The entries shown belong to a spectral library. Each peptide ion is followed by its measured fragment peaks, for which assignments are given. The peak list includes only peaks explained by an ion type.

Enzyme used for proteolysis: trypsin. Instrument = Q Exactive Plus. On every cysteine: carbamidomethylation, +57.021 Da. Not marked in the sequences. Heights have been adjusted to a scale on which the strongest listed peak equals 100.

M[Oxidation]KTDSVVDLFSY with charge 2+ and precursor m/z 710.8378
120.080 100 imm. F
136.075 31 imm. Y
182.080 49 y1
201.122 10 int DL-CO
207.112 11 int FS-CO
215.101 6 int VD
229.115 5 int DL
235.107 28 int FS
261.156 3 int LF
269.112 47 y2
276.135 11 b2
398.168 4 y3-H2O
446.707 12 b8++
579.250 6 b5
660.300 6 b6-H2O
678.314 26 b6
777.374 12 b7
828.400 5 b8-CH4SO
892.402 65 b8
1005.493 28 b9
Reliability: almost certain

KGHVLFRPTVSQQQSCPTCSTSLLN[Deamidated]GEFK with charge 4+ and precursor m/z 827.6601
248.069 6 int SC
294.181 25 y2
302.098 9 int N[Deamidated]GE
341.126 14 int CPT-H2O
359.137 13 int CPT
422.250 5 b4
423.219 5 y3
446.169 4 int SCPT
480.243 33 y4
535.331 5 b5
565.314 3 b15+++
568.340 5 b10++
577.261 4 y5-H2O
595.271 100 y5
611.853 11 b11++
675.885 17 b12++
690.345 10 y6-H2O
708.355 77 y6
727.841 5 y13++
728.348 5 y13++ isotope
739.914 25 b13++
803.941 24 b14++
821.438 29 y7
838.456 13 b15-H2O++
847.464 10 b15++
908.468 50 y8
918.469 17 b16-H2O++
927.472 45 b16++
991.496 4 y9-H2O
1009.516 30 y9
1017.512 5 b18-H2O++
1026.521 6 b18++
1096.548 45 y10
1135.671 4 b10
1235.576 4 y22++
1256.577 34 y11
1350.756 5 b12
1357.629 6 y12
1436.674 5 y13-H2O
1454.685 35 y13
1478.805 4 b13
Reliability: almost certain

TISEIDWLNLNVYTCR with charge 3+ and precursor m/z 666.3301
159.091 23 imm. W
175.118 16 y1
187.144 100 a2
189.086 8 int SE-CO
197.128 3 b2-H2O
200.139 8 int LN-CO
215.138 25 b2
217.081 24 int SE
228.134 16 int LN
263.138 7 int VY
274.116 4 int DW-CO
284.160 2 b3-H2O
302.113 12 int DW
312.155 3 int ISE-H2O
318.123 7 y2-NH3
330.165 3 int ISE
335.147 9 y2
342.177 8 int NLN
413.203 7 b4-H2O
414.213 3 int WLN
415.196 10 int IDW
419.169 3 y3-NH3
431.213 4 b4
436.196 22 y3
445.191 11 int SEID
582.233 4 y4-NH3
599.259 83 y4
659.317 3 b6
698.329 34 y5
795.343 9 y6-NH3
812.370 60 y6
827.394 4 b7-H2O
845.408 6 b7
925.452 18 y7
1022.466 13 y8-NH3
1039.495 33 y8
1135.559 7 y9-NH3
1152.581 9 y9
1338.662 3 y10
1453.697 3 y11
Reliability: almost certain

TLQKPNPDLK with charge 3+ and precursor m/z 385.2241
84.045 20 imm. Q-NH3
84.081 38 imm. K-NH3
86.097 68 imm. L/I
87.056 6 imm. N
88.040 6 imm. D
101.071 24 imm. Q
101.108 2 imm. K
129.102 86 y1-H2O
130.086 17 y1-NH3
147.113 33 y1
187.144 100 a2
197.128 3 b2-H2O
215.138 9 b2
242.187 2 y2-H2O
260.196 44 y2
326.170 3 b3-NH3
375.226 2 y3
424.182 13 int PNPD
454.265 3 b4-NH3
461.752 2 y8-NH3++
472.276 25 y4
537.266 3 int PNPDL
586.321 5 y5
665.355 3 b6-NH3
683.371 50 y6
811.461 5 y7
Reliability: almost certain

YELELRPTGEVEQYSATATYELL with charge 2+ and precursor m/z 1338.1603
245.185 15 y2
265.118 56 a2
293.113 100 b2
394.160 59 int TYE
406.197 25 b3
804.419 85 b6
1287.662 56 b11
1416.690 90 b12
1544.757 75 b13
1707.797 98 b14
1794.833 31 b15
1837.892 22 a16
1865.885 92 b16
1966.918 67 b17
2037.983 55 b18
Reliability: almost certain